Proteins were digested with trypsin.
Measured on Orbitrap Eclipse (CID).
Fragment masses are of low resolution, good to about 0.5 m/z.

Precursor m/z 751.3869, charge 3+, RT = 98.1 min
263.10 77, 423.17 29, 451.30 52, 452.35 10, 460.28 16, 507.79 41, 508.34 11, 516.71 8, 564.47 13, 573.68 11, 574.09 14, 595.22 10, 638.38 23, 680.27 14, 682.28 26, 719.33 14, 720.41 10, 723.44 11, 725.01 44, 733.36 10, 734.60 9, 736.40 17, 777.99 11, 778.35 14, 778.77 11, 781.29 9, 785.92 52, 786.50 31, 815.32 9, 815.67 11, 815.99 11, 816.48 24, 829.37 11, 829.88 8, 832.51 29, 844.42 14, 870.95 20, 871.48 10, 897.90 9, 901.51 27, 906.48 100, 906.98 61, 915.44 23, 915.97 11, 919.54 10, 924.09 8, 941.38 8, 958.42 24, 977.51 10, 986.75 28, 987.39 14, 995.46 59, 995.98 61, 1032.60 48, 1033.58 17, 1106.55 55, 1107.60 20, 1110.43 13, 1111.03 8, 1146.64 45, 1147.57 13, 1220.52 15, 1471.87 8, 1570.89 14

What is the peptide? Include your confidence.
[TMTpro]-VDEALSLNPDIVSTAC[Carbamidomethyl]PF 99%

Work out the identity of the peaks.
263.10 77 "y2", 423.17 29 "y3", 451.30 52 "?", 452.35 10 "?", 460.28 16 "b6²⁺", 507.79 41 "?", 508.34 11 "?", 516.71 8 "b7²⁺", 564.47 13 "?", 573.68 11 "?", 574.09 14 "?", 595.22 10 "y5", 638.38 23 "?", 680.27 14 "b10²⁺", 682.28 26 "y6", 719.33 14 "b4", 720.41 10 "?", 723.44 11 "?", 725.01 44 "?", 733.36 10 "?", 734.60 9 "?", 736.40 17 "b11²⁺", 777.99 11 "?", 778.35 14 "?", 778.77 11 "?", 781.29 9 "y7", 785.92 52 "b12²⁺", 786.50 31 "?", 815.32 9 "?", 815.67 11 "?", 815.99 11 "?", 816.48 24 "?", 829.37 11 "b13²⁺", 829.88 8 "?", 832.51 29 "b5", 844.42 14 "?", 870.95 20 "b14-H2O²⁺", 871.48 10 "?", 897.90 9 "?", 901.51 27 "b6-H2O", 906.48 100 "b15-H2O²⁺", 906.98 61 "?", 915.44 23 "b15²⁺", 915.97 11 "?", 919.54 10 "b6", 924.09 8 "?", 941.38 8 "?", 958.42 24 "?", 977.51 10 "?", 986.75 28 "b16-H2O²⁺", 987.39 14 "?", 995.46 59 "?", 995.98 61 "b16²⁺", 1032.60 48 "b7", 1033.58 17 "b7 iso1", 1106.55 55 "y10", 1107.60 20 "y10 iso1", 1110.43 13 "?", 1111.03 8 "?", 1146.64 45 "b8", 1147.57 13 "b8 iso1", 1220.52 15 "y11", 1471.87 8 "b11", 1570.89 14 "b12"

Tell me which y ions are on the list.
y2, y3, y5, y6, y7, y10 and y11.

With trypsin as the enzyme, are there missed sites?
No missed cleavages.

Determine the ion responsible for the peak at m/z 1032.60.
m/z 1032.60 represents b7, namely the first 7 residues (VDEALSL), charge 1+.